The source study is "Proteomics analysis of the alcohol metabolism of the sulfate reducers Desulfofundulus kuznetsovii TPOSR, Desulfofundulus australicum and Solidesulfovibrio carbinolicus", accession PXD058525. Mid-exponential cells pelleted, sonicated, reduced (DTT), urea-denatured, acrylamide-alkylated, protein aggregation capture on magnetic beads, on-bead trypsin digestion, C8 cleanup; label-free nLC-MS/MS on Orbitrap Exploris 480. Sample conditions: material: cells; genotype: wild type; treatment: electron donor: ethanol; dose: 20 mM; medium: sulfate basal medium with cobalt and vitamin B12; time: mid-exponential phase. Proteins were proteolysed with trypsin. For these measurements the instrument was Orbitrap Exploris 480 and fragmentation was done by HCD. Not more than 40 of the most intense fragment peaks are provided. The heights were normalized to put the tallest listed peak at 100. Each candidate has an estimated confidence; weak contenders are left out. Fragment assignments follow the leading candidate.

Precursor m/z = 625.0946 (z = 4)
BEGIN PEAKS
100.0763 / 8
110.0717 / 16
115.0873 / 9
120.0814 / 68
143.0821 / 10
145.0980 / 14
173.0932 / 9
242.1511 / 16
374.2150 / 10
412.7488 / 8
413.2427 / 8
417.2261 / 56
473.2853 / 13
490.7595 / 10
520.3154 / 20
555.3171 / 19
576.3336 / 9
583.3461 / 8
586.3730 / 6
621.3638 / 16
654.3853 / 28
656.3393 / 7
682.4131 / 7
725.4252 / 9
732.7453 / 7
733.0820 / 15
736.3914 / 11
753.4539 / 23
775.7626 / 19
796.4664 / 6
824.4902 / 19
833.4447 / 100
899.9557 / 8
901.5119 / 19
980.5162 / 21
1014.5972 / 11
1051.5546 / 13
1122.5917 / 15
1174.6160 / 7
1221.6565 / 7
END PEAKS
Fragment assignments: y3 374.2150; y4 473.2853; y5 586.3730; y8 901.5119; y9 1014.5972; y10^2 576.3336; y19^3 732.7453; y20^3 775.7626; b2 173.0932; b16^2 899.9557; y7-H2O 796.4664; b15-H2O^2 833.4447; a2 145.0980; int LDAI 413.2427; Imm-H 110.0717; Imm-F 120.0814; y19^3 iso1 733.0820
Top hit: ATESIFRELDAIHLSDLLVQAR, 90%
Modifications: none
Calculated mass: 2496.3336 Da
Intensity explained: 49%
Bond coverage: 9 of 21
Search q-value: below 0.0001
Probable second peptide in the scan: AAVLEAVVAAFPDTPIYK [z=3] - b2 143.0821; b3 242.1511; y4 520.3154; b6 555.3171; y5 621.3638; b7 654.3853; y6 736.3914; b8 753.4539; b9 824.4902; y8 980.5162; y9 1051.5546; y10 1122.5917; y11 1221.6565